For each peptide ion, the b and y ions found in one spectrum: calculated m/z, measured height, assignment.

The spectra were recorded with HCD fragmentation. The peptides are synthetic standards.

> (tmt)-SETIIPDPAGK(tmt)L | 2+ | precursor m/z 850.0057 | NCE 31
317.2022	5 = b1
446.2448	12 = b2
489.3598	3 = y2
546.3813	7 = y3
547.2925	17 = b3
617.4184	1 = y4
660.3766	41 = b4
714.4711	100 = y5
773.4606	56 = b5
784.4584	11 = b11²⁺
829.4981	3 = y6
926.5508	44 = y7
985.5403	37 = b7
1039.6349	7 = y8
1152.7190	2 = y9
1253.7666	2 = y10

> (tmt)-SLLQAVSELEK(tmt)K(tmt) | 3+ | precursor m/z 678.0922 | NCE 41
317.2022	77 = b1
367.2704	28 = y2²⁺
376.2757	52 = y1
430.2863	100 = b2
431.7917	10 = y3²⁺
488.3338	33 = y4²⁺
543.3704	93 = b3
552.8551	9 = y5²⁺
596.3711	28 = y6²⁺
645.9053	18 = y7²⁺
671.4290	94 = b4
681.4238	24 = y8²⁺
733.5336	25 = y2
742.4661	78 = b5
745.4531	23 = y9²⁺
801.9952	21 = y10²⁺
829.0005	9 = b11²⁺
841.5345	33 = b6
858.5372	7 = y11²⁺
862.5762	21 = y3
928.5665	17 = b7
975.6603	17 = y4
1057.6091	15 = b8
1104.7029	10 = y5
1170.6931	9 = b9
1191.7349	37 = y6
1290.8033	13 = y7
1299.7357	9 = b10
1361.8405	12 = y8
1489.8990	5 = y9

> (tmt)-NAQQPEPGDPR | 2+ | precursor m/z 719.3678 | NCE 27
272.1717	100 = y2
541.2729	3 = y5
543.3088	1 = b3
671.3674	5 = b4
767.3682	1 = y7
897.4628	4 = b6
1166.5640	38 = b9

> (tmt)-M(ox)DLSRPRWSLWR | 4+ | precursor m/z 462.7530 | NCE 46
175.1190	100 = y1
361.1983	45 = y2
377.2056	3 = b1
386.2211	3 = y8³⁺
415.2318	3 = y9³⁺
452.9264	16 = y10³⁺
474.2823	27 = y3
491.2687	4 = y11³⁺
500.7774	46 = y7²⁺
551.3055	1 = b7²⁺
561.3143	45 = y4
605.3166	9 = b3
622.3440	3 = y9²⁺
736.3995	3 = y11²⁺
747.3937	33 = y5
848.4498	3 = b5

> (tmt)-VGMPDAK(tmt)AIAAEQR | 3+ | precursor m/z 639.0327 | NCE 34
175.1190	13 = y1
303.1775	47 = y2
329.2386	13 = b1
386.2601	7 = b2
517.3006	13 = b3
579.3413	13 = b7²⁺
593.8589	100 = y9²⁺
614.8599	13 = b8²⁺
671.4019	13 = b9²⁺
699.8987	13 = y11²⁺
706.9204	13 = b10²⁺
729.3802	33 = b5
742.4390	13 = b11²⁺
793.9297	20 = y13²⁺
806.9603	33 = b12²⁺
870.9896	7 = b13²⁺

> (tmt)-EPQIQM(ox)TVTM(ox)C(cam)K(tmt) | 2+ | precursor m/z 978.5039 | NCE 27
359.2128	99 = b1
376.2757	13 = y1
456.2656	3 = b2
536.3064	11 = y2
584.3242	15 = b3
683.3418	7 = y3
686.8455	1 = y9²⁺
697.4082	21 = b4
784.3895	19 = y4
799.4011	100 = y11²⁺
825.4668	12 = b5
883.4579	8 = y5
972.5022	5 = b6
984.5056	8 = y6
1073.5498	3 = b7
1131.5410	6 = y7
1172.6183	6 = b8
1259.5995	6 = y8
1273.6660	2 = b9
1372.6836	3 = y9
1597.7949	12 = y11